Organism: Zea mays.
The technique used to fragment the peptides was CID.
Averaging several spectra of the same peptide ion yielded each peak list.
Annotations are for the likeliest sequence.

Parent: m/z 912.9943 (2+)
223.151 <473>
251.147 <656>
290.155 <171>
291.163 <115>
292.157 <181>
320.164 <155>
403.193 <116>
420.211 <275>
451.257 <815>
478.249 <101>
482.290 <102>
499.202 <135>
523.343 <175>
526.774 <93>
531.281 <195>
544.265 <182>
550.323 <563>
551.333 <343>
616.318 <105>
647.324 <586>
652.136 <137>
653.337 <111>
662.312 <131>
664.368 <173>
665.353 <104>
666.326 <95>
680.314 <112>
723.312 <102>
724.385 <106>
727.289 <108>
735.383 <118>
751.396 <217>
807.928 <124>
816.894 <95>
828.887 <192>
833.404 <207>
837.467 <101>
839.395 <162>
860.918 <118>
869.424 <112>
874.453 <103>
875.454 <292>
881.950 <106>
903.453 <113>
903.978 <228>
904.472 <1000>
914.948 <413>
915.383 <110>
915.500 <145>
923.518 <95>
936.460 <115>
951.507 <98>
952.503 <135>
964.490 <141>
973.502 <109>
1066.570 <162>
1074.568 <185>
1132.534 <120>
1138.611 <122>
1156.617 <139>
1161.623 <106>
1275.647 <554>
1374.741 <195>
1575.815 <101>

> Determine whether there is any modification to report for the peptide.
No reportable modification.

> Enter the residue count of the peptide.
17 residues in total.

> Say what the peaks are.
904.472 -> p-NH3^2, 451.257 -> b4, 251.147 -> b2, 647.324 -> y6, 550.323 -> b5, 1275.647 -> y12, 223.151 -> a2, 551.333 -> b5+i, 420.211 -> y4, 903.978 -> p-H2O^2, 751.396 -> b7, 1374.741 -> y13, 1074.568 -> y10, 664.368 -> b6, 320.164 -> b3-H2O, 735.383 -> y14-H2O^2, 291.163 -> y3, 973.502 -> y9, 1161.623 -> y11, 874.453 -> y8, 478.249 -> y9-H2O^2, 951.507 -> b9, 923.518 -> a9

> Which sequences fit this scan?
HISLVNSTVNLNIEGSK
Confidence: near certain
Other possibilities: none

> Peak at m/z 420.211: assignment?
m/z 420.211 is y4: the last 4 residues (EGSK), charge 1+.

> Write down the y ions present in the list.
y3, y4, y6, y8, y9, y10, y11, y12 and y13.

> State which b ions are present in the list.
b2, b4, b5, b6, b7 and b9.

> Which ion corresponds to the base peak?
Ion p-NH3^2 is the peak at m/z 904.472: the whole peptide after loss of ammonia.